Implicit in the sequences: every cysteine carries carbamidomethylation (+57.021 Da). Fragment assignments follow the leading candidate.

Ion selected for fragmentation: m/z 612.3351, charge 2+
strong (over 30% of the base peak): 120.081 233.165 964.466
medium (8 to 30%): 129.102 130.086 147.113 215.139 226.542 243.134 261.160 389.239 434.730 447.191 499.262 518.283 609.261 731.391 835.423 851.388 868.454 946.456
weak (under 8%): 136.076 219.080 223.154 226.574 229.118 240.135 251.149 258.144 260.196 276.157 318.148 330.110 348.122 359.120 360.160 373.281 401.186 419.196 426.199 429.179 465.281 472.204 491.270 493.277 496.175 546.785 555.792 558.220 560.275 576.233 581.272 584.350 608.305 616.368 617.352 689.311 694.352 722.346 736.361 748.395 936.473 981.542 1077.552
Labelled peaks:
ion	m/z
y(1)	147.113
y(2)	260.196
y(3)	373.281
y(5)	616.368
y(6)	731.391
y(7)	868.454
y(7)++	434.730
y(8)	981.542
y(8)++	491.270
y(9)++	555.792
b(2)	243.134
b(4)	493.277
b(5)	608.305
b(6)	736.361
b(7)	851.388
b(7)++	426.199
b(8)	964.466
b(9)	1077.552
y(1)-H2O	129.102
y(1)-NH3	130.086
y(9)-H2O++	546.785
b(8)-H2O	946.456
a(2)	215.139
a(4)	465.281
a(8)	936.473
internal DQD	359.120
internal DQDI	472.204
internal HDQD	496.175
Possible identities:
1. LELHDQDIIK (0.99)
Modifications: none
Formula: C54H90N14O18
Calculated mass: 1222.6558 Da
Mass error: -0.1 ppm
Share of listed intensity explained: 41%
Cleavages seen: 9 of 9
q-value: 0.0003
Protein: SLH domain-containing protein (CBS1_07150, A0AAE5XC89)
Position in protein: 124-133

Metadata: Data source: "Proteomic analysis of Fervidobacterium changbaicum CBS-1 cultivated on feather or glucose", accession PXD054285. The sample material stems from Fervidobacterium changbaicum. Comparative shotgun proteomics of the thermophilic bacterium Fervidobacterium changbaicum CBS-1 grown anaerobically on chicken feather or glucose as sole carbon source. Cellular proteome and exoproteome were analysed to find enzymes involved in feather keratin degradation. Experimental condition: strain: CBS-1; genome: CP026721. Peptides were generated by digestion with trypsin. The mass spectrometer was Orbitrap Exploris 480.